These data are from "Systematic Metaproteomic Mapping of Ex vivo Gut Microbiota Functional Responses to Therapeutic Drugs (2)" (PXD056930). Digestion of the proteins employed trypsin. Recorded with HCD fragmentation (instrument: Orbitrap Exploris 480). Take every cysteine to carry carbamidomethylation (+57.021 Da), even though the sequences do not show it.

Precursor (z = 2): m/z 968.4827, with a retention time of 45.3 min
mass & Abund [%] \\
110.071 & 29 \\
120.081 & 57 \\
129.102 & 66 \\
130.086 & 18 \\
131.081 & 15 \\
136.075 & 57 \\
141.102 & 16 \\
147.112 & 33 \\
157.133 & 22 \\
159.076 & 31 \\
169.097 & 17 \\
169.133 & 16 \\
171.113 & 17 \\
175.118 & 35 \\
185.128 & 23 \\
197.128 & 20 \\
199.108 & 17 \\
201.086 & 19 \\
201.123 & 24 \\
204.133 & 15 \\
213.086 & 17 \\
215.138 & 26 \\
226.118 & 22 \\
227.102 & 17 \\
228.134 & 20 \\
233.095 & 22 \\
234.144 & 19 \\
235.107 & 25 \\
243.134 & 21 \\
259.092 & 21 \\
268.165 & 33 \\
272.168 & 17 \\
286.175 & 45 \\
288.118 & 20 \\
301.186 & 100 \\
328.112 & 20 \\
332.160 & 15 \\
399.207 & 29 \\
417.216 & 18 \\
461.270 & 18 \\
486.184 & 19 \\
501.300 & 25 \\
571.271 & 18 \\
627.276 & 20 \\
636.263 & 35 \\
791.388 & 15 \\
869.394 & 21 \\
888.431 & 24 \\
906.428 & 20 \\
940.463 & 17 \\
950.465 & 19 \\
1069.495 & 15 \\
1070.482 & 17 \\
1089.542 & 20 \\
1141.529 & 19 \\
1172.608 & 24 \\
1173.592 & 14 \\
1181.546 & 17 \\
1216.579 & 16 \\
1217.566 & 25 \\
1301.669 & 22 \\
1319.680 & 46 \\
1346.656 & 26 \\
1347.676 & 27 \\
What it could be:
* SAEESIFSGDAELVSLPGK (90%)
Mods: none
Theoretical neutral mass: 1934.9473 Da
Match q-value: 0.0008
Measured neutral mass: 1934.951 Da
Residues the ladder does not order: S1-A2, E4-I6, S8-V14, S15-L16
Ions assigned: 120.081 (imm(F)) | 129.102 (y1-H2O) | 130.086 (y1-NH3) | 131.081 (a2) | 147.112 (y1) | 159.076 (b2) | 204.133 (y2) | 268.165 (int. LPG) | 288.118 (b3) | 301.186 (y3) | 486.184 (b5-H2O) | 501.300 (y5) | 1172.608 (y12) | 1301.669 (y13-H2O) | 1319.680 (y13)